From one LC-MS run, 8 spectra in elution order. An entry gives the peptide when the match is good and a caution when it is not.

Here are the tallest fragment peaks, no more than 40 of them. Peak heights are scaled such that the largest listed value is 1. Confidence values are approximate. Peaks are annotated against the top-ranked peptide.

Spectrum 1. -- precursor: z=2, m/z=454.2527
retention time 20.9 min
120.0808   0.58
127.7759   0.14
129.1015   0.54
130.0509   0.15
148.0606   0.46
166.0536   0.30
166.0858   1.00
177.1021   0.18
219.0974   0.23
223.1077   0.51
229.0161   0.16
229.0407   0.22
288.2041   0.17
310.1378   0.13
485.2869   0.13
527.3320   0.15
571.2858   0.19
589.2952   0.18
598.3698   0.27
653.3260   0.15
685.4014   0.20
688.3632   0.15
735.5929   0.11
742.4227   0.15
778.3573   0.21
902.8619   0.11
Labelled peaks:
166.0858 → y1
223.1077 → y2
310.1378 → y3
527.3320 → b5
598.3698 → b6
685.4014 → b7
742.4227 → b8
120.0808 → imm. F
What it could be:
  KK[Carbamidomethyl]GGVASGF	tentative, 60%
  [Carbamidomethyl]-KKGGVASGF	speculative, 5%
  another sequence or form	speculative, 35%
Positional isomers that this scan does not fully resolve.

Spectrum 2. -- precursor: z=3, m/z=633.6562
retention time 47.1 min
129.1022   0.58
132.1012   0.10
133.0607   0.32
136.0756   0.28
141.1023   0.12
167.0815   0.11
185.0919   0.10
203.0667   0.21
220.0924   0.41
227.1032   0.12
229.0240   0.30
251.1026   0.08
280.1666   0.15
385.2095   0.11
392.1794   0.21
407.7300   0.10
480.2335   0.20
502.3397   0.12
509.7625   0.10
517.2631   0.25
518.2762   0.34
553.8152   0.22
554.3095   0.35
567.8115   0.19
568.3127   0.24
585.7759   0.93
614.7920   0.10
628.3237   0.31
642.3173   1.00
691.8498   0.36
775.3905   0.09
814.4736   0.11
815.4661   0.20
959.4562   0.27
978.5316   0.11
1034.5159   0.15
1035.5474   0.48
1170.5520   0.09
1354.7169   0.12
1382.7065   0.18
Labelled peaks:
133.0607 → y1
220.0924 → y2
517.2631 → y5
959.4562 → b9
480.2335 → b9^2+
1170.5520 → b11
585.7759 → b11^2+
642.3173 → b12^2+
1382.7065 → b13
691.8498 → b13^2+
203.0667 → y2-NH3
775.3905 → b15-NH3^2+
1354.7169 → a13
167.0815 → int PS-H2O
185.0919 → int PS
385.2095 → int PSIS
What it could be:
  KGASGTRED[Carbamidomethyl]PNLVPSISN	speculative, 20%
  KGASGTRE[Carbamidomethyl]DPNLVPSISN	speculative, 15%
  another sequence or form	fair, 65%
Positional isomers that this scan does not fully resolve.

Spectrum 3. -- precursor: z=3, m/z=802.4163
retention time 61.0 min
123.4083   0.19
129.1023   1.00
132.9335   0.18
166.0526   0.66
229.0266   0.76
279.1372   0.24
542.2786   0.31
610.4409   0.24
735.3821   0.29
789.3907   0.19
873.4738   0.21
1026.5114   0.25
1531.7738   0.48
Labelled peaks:
166.0526 → y1
279.1372 → y2
873.4738 → y8
542.2786 → b10^2+
1531.7738 → b14
What it could be:
  KRAAAEVNQDYGLDPKIANAIM[Oxidation] via the M+1 peak	tentative, 60%
  another sequence or form	tentative, 40%

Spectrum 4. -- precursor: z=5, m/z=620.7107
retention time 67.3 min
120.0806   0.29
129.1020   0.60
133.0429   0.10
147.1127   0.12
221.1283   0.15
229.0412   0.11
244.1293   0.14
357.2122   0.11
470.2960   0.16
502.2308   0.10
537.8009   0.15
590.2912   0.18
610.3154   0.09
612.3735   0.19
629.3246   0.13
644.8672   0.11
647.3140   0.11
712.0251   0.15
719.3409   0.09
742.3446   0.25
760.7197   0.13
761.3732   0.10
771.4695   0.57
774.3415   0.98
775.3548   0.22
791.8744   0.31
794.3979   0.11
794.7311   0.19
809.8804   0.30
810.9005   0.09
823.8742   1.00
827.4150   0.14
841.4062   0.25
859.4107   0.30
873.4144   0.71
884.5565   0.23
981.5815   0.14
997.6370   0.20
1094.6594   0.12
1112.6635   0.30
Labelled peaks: no assignments
What it could be: unknown

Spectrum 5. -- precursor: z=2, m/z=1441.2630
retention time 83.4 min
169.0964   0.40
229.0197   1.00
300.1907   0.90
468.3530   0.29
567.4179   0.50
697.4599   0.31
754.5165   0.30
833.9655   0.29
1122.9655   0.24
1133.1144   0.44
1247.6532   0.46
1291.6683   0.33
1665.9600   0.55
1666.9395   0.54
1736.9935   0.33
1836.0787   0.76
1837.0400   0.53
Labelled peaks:
300.1907 → y3
468.3530 → b4
567.4179 → b5
1665.9600 → b15
1736.9935 → b16
1836.0787 → b17
1133.1144 → b22^2+
1247.6532 → b24^2+
169.0964 → int PA
What it could be:
  KLIIVEGC[Carbamidomethyl]QRQGAIVAVTGDGVNDSPAL via the M+1 peak	good, 85%
  another sequence or form	speculative, 15%

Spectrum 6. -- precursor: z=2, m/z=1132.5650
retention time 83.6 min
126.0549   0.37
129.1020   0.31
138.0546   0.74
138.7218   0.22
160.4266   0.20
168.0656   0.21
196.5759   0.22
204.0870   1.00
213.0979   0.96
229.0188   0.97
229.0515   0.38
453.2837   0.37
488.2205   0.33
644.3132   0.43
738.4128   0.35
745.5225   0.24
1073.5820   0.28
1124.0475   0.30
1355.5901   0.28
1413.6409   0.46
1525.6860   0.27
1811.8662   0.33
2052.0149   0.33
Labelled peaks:
213.0979 → y2
488.2205 → y4
644.3132 → y6
1355.5901 → y12
1525.6860 → y14
453.2837 → b5
738.4128 → b8
What it could be:
  KGPAVGIDLGTTYSC[Carbamidomethyl]VGVFQHG via the M+1 peak	good, 90%

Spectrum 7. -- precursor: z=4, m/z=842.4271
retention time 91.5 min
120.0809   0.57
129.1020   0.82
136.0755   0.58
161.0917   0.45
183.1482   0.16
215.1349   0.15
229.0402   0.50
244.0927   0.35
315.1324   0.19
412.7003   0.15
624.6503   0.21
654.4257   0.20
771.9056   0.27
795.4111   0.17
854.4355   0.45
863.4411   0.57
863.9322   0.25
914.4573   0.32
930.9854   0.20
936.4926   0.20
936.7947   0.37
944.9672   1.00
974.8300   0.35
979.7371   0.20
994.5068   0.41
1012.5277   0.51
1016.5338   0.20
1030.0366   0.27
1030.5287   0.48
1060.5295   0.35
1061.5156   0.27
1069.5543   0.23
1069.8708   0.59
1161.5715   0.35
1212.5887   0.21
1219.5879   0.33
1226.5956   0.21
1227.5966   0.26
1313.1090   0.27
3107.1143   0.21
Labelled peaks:
161.0917 → y2
1060.5295 → y10
1161.5715 → y11
654.4257 → b6
1012.5277 → b9
1069.5543 → b10
863.4411 → b16^2+
944.9672 → b17^2+
994.5068 → b18^2+
1030.0366 → b19^2+
936.7947 → b25^3+
315.1324 → y4-H2O
854.4355 → b16-H2O^2+
244.0927 → int DQ
120.0809 → imm. F
136.0755 → imm. Y
What it could be:
  KVEIIAN[Deamidated]DQGNRTTPSYVAFTDTERLIGDAA	tentative, 55%
  KVEIIANDQ[Deamidated]GNRTTPSYVAFTDTERLIGDAA	speculative, 30%
  another sequence or form	speculative, 15%
Positional isomers that this scan does not fully resolve.

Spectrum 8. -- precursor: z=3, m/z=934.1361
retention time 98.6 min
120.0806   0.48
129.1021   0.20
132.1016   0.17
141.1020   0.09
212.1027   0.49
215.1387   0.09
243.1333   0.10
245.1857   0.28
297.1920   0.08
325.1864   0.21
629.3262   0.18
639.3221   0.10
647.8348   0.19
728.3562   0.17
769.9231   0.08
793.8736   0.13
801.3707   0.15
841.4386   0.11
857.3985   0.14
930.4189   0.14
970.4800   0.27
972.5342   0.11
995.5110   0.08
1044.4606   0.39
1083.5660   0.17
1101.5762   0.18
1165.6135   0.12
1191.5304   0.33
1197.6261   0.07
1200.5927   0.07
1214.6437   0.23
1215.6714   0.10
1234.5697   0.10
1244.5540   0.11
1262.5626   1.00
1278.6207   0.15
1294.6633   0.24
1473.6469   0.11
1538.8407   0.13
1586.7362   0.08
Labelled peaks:
132.1016 → y1
245.1857 → y2
972.5342 → y8
1101.5762 → y9
1538.8407 → y13
769.9231 → y13^2+
629.3262 → b6
801.3707 → b8
930.4189 → b9
1044.4606 → b11
1191.5304 → b12
1262.5626 → b13
1473.6469 → b15
1586.7362 → b16
793.8736 → b16^2+
1278.6207 → b24^2+
1083.5660 → y9-H2O
1197.6261 → y10-NH3
1244.5540 → b13-H2O
1234.5697 → a13
212.1027 → int PN
215.1387 → int LE-CO
243.1333 → int LE
325.1864 → int PNI
120.0806 → imm. F
What it could be:
  KDATNVGDEGGFAPNILENK[Carbamidomethyl]EGLELL	speculative, 15%
  KDATNVGDEGGFAPNILENKE[Carbamidomethyl]GLELL	speculative, 10%
  KDATNVGDEGGFAPNILENKEGLE[Carbamidomethyl]LL	speculative, 10%
  another sequence or form	fair, 65%
Positional isomers that this scan does not fully resolve.

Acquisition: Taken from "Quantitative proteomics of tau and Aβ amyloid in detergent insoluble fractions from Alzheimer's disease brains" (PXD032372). The specimen is from Homo sapiens. The sample: material: frontal cortex; clinical group: Alzheimer's disease. Digestion of the proteins employed Lys-N. Acquisition: HCD on Orbitrap Eclipse.